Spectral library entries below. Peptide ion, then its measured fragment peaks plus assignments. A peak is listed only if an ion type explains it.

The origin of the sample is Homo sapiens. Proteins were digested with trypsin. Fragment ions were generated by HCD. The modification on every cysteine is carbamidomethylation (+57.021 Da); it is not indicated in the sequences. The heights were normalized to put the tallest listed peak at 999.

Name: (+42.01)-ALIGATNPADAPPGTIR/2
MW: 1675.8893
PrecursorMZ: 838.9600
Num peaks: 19
175.1196 27 y1
199.1450 15 a2
227.1400 226 b2
288.2041 32 y2
312.2292 90 a3
340.2249 304 b3
397.2463 386 b4
468.2833 262 b5
543.3303 33 y5
551.3178 150 b6-H2O
569.3319 42 b6
622.3697 27 y6-H2O
640.3801 999 y6
665.3665 87 b7-H2O
711.4183 204 y7
826.4422 32 y8
994.5339 418 y10
1108.5712 95 y11
1320.6587 26 y14-NH3
Probability: 90%

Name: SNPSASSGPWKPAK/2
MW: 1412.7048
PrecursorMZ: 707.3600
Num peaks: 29
129.1017 200 y1-H2O
130.0859 51 y1-NH3
147.1125 225 y1
174.0868 43 a2
185.0547 64 b2-NH3
202.0815 379 b2
218.1490 105 y2
238.1178 199 int PSA-H2O
256.1282 39 int PSA
298.1756 47 y3-NH3
315.2011 633 y3
343.1599 104 int PSAS
368.1564 40 b4-H2O
369.1399 38 b4-NH3
412.2328 195 int PWK
443.2957 148 y4
469.2553 63 int GPWK
549.2879 47 y11-H2O(2+)
558.2952 123 y11(2+)
597.8147 149 y12-H2O(2+)
606.8199 999 y12(2+)
726.4285 122 y6
783.4428 221 y7
870.4750 234 y8
957.5116 431 y9
1028.5513 409 y10
1115.5774 351 y11
1212.6307 392 y12
1267.6155 52 b13
Probability: 99%

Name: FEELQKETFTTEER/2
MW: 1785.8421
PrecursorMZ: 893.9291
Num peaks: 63
101.0716 95 immonium Q
102.0555 62 immonium E
120.0812 289 immonium F
158.0923 29 y1-NH3
175.1193 283 y1
215.1394 97 int EL-CO
225.1237 71 int EL-H2O
240.1342 214 int KE-H2O
241.0809 34 int EE-H2O
242.1505 144 int LQ
243.1326 59 int EL
249.1238 407 a2
257.1615 79 int QK
258.1451 29 int KE
259.0911 95 int EE
277.1187 820 b2
287.1337 30 y2-NH3
304.1618 306 y2
353.1799 64 int ELQ-H2O
354.1663 45 int EEL-H2O
371.1932 74 int ELQ
372.1774 65 int EEL
378.1668 39 a3
388.1498 50 b3-H2O
406.1614 935 b3
433.2058 63 y3
491.2505 91 a4
499.2883 30 int ELQK
501.2343 32 b4-H2O
519.2464 227 b4
534.2508 112 y4
570.7805 79 y9(2+)
617.2915 46 y5-H2O
625.8052 92 y10-H2O(2+)
626.3013 137 y10-NH3(2+)
634.8142 38 y10(2+)
635.3021 224 y5
647.3044 71 b5
691.3529 121 y11(2+)
746.8689 95 y12-H2O(2+)
755.8741 207 y12(2+)
775.3989 31 b6
782.3696 253 y6
811.3896 40 y13-H2O(2+)
820.3934 92 y13(2+)
865.4053 38 y7-H2O
883.4173 628 y7
885.4210 224 precursor-NH3(2+)
887.4175 33 b7-NH3
904.4429 103 b7
987.4794 23 b8-H2O
994.4461 106 y8-H2O
1005.4922 39 b8
1012.4598 999 y8
1122.5519 40 y9-H2O
1123.5375 53 y9-NH3
1140.5554 959 y9
1250.6106 90 y10-H2O
1251.5914 183 y10-NH3
1268.6145 572 y10
1381.6990 163 y11
1493.7173 27 y12-NH3
1510.7419 113 y12
Probability: 99%

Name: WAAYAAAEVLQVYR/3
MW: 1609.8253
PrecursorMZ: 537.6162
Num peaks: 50
136.0757 94 immonium Y
143.0813 27 int AA
159.0914 96 immonium W
175.1189 182 y1
185.1649 70 int VL-CO
201.0866 104 int AE
207.1123 38 int AY-CO
213.1595 24 int VL
214.1179 23 int AAA
230.1284 63 a2
235.1069 54 int AY
242.1495 100 int LQ
258.1232 105 b2
272.1238 28 int AAE
300.1548 31 int AEV
306.1443 125 int AAY
321.1554 83 y2-NH3
329.1599 120 b3
331.1864 28 y5-NH3(2+)
338.1816 263 y2
339.7001 66 y5(2+)
341.2180 44 int VLQ
343.1591 21 int AAAE
377.1815 114 int AAYA
420.2228 72 y3-NH3
437.2502 429 y3
464.2295 26 a4
492.2234 44 b4
535.2662 45 a5
547.3011 80 y4-H2O
548.2838 178 y4-NH3
563.2620 111 b5
565.3092 979 y4
606.3058 54 a6
634.2966 208 b6
661.3693 44 y5-NH3
677.3395 39 a7
678.3929 999 y5
687.3258 22 b7-H2O
705.3352 123 b7
760.4304 26 y6-NH3
777.4602 337 y6
806.3794 40 a8
816.3659 27 b8-H2O
834.3762 230 b8
888.4987 34 y7-H2O
906.5040 146 y7
933.4473 63 b9
977.5439 74 y8
1048.5730 39 y9
Probability: 99%

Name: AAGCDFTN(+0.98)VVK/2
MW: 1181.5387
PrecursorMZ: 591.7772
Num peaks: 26
115.0869 942 a2
120.0810 984 immonium F
129.1025 605 y1-H2O
130.0865 407 y1-NH3
133.0433 290 immonium C(cam)
143.0817 846 b2
147.1129 905 y1
200.1034 272 b3
246.1814 322 y2
289.0962 83 int AGC
298.1400 119 int TN(+0.98)V-H2O
316.1524 62 int TN(+0.98)V
333.0861 176 int GCD
345.2514 169 y3
364.1510 64 int DFT
404.1242 47 int AGCD
463.2191 51 int FTN(+0.98)V
479.1791 121 int DFTN(+0.98)
483.2277 58 y8-H2O(2+)
492.2286 247 y8(2+)
561.3260 330 y5
708.3934 500 y6
823.4203 999 y7
983.4537 192 y8
1040.4722 751 y9
1111.5085 66 y10
Probability: 99%

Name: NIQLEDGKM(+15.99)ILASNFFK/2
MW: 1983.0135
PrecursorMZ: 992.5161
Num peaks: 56
120.0813 118 immonium F
129.1028 165 y1-H2O
130.0869 71 y1-NH3
147.1134 156 y1
200.1401 656 a2
202.0822 29 int SN
214.1550 76 int IQ-CO
228.1352 357 b2
242.1511 164 int IQ
261.1257 54 int M(+15.99)I
294.1820 349 y2
338.1834 31 b3-H2O
339.1665 84 b3-NH3
356.1941 666 b3
371.1935 56 int QLE
441.2489 166 y3
469.2791 199 b4
486.2189 97 int QLED
555.2942 158 y4
581.2960 62 b5-NH3
598.3192 93 b5
636.3431 79 b11(2+)
642.3275 372 y5
696.3339 31 y6-NH3
713.3604 463 b6
782.9207 55 y14-CH4SO(2+)
814.9265 102 y14(2+)
826.4468 272 y7
837.4121 31 b15-NH3(2+)
845.9293 92 b15(2+)
846.9517 113 y15-CH4SO(2+)
847.4514 131 y15-CH4SO(2+)+i
869.9437 81 y15-H2O(2+)
870.4382 269 y15-NH3(2+)
878.9562 185 y15(2+)
898.4567 56 b8
935.5082 33 y16(2+)
939.5341 120 y8
960.5175 999 precursor-CH4SO(2+)
983.5063 84 precursor-H2O(2+)
984.0081 272 precursor-NH3(2+)
1022.5705 149 y9-CH4SO
1045.4990 81 b9
1086.5741 142 y9
1094.5859 55 b10-CH4SO
1158.5961 111 b10
1207.6869 180 y11-CH4SO
1271.6854 247 b11
1342.7188 28 b12
1343.7115 28 b12+i
1386.7155 169 y12
1515.7517 234 y13
1564.8451 116 y14-CH4SO
1628.8481 151 y14
1692.9038 31 y15-CH4SO
1739.8683 56 y15-NH3
Probability: 99%